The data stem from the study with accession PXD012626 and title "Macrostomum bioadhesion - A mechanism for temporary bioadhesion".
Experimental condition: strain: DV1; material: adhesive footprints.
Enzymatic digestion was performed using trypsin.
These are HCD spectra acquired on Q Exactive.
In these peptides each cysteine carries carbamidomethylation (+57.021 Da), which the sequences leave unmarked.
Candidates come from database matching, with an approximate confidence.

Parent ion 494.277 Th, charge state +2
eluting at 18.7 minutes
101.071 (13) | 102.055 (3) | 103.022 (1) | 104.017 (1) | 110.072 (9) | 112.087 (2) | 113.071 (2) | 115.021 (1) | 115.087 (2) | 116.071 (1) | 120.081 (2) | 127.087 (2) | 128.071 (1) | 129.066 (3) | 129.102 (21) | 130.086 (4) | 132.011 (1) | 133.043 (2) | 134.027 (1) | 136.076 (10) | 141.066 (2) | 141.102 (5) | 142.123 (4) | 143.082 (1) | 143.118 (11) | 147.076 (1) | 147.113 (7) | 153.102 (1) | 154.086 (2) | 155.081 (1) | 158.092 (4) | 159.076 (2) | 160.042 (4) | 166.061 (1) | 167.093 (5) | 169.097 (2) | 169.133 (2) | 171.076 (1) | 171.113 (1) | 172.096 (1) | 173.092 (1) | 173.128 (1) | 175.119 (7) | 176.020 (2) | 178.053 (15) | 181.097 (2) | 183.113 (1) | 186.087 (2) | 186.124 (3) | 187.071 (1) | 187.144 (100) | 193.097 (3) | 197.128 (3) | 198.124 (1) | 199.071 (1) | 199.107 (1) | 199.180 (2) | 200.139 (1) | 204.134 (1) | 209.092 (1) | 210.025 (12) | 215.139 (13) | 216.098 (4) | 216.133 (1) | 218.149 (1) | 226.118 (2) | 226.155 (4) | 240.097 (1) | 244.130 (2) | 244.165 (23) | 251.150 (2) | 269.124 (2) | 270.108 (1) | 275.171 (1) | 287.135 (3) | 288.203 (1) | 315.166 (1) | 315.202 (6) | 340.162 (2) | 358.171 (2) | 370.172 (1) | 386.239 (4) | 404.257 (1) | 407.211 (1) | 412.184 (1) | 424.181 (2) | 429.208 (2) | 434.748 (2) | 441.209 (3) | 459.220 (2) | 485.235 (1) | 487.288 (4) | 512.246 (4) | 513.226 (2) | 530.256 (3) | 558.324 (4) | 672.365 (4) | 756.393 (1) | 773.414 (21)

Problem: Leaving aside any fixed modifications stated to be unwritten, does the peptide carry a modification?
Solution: No, nothing to report.

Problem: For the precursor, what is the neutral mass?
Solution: (m/z − 1.00728) × 2 = 986.539 Da.

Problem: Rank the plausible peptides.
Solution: TITNATAAPK
Assignment confidence: 0.99

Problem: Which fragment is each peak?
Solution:
- y1, 147.113
- y2, 244.165
- y3, 315.202
- y4, 386.239
- y5, 487.288
- y6, 558.324
- y7, 672.365
- y8, 773.414
- b2, 215.139
- y1-H2O, 129.102
- y1-NH3, 130.086
- y2-H2O, 226.155
- y8-NH3, 756.393
- y9-H2O^2, 434.748
- b2-H2O, 197.128
- a2, 187.144
- AA-CO internal, 115.087
- AP-CO internal, 141.102
- AA internal, 143.082
- AT-H2O internal, 155.081
- NA-CO internal, 158.092
- AP internal, 169.097
- AT internal, 173.092
- NA internal, 186.087
- TN internal, 216.098
- ATA-H2O internal, 226.118
- ATA internal, 244.130
- TNA-H2O internal, 269.124
- TNA internal, 287.135
- ATAA internal, 315.166
- NATA internal, 358.171

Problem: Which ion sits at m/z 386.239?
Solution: m/z 386.239 is identified as y4, representing the last 4 residues (AAPK), charge 1+.

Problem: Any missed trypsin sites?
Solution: Zero.

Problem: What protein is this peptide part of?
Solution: Uncharacterized protein (BOX15_Mlig006884g1, A0A267GQ02), residues 266 to 275.